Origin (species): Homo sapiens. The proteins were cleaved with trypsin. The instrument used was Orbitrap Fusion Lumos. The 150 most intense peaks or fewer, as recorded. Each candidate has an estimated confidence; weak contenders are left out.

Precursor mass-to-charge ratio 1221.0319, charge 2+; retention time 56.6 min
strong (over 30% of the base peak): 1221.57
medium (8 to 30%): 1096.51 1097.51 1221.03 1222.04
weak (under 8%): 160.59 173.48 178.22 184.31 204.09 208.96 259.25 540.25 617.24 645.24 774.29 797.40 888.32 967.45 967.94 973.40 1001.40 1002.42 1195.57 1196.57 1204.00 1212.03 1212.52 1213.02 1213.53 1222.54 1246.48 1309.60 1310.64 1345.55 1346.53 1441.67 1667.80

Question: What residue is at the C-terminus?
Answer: The residue is arginine (R).

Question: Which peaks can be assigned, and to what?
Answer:
mz,ion
540.25,y4+
797.40,y6+
1096.51,y9+
1195.57,y10+
1309.60,y11+
1667.80,y14+
967.45,y16++
645.24,b6+
774.29,b7+
888.32,b8+
1001.40,b9+
1246.48,b11+
1345.55,b12+
617.24,a6+
1212.03,parent-H2O++
1221.03,parent++
967.94,y16++ isotope
1002.42,b9+ isotope
1097.51,y9+ isotope
1196.57,y10+ isotope

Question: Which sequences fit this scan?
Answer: (pyro)-QHSGDHENLMNVPSDKEMFSR
Conf.: secure